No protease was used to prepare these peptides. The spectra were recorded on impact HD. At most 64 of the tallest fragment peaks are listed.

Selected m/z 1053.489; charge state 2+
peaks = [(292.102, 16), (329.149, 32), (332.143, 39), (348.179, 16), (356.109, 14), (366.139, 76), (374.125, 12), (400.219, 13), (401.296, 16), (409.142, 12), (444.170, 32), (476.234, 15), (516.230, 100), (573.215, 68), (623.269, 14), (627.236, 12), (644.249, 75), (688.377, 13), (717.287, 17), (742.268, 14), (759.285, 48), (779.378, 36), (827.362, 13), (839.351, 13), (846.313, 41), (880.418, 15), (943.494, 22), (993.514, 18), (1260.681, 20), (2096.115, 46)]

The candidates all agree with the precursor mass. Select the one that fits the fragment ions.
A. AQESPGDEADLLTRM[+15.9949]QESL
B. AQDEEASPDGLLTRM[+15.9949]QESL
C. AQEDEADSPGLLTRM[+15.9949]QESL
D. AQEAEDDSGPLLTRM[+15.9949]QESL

Candidate C: AQEDEADSPGLLTRM[+15.9949]QESL. How many b and y ions does each candidate match? 7 for A, 9 for B, 13 for C and 11 for D.

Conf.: near certain
Annotation: [(644.249, "b6"), (573.215, "b5"), (759.285, "b7"), (846.313, "b8"), (779.378, "y6"), (329.149, "b3"), (444.170, "b4"), (1260.681, "y11"), (993.514, "y8"), (348.179, "y3"), (476.234, "y4"), (880.418, "y7"), (623.269, "y5"), (627.236, "b6-NH3")]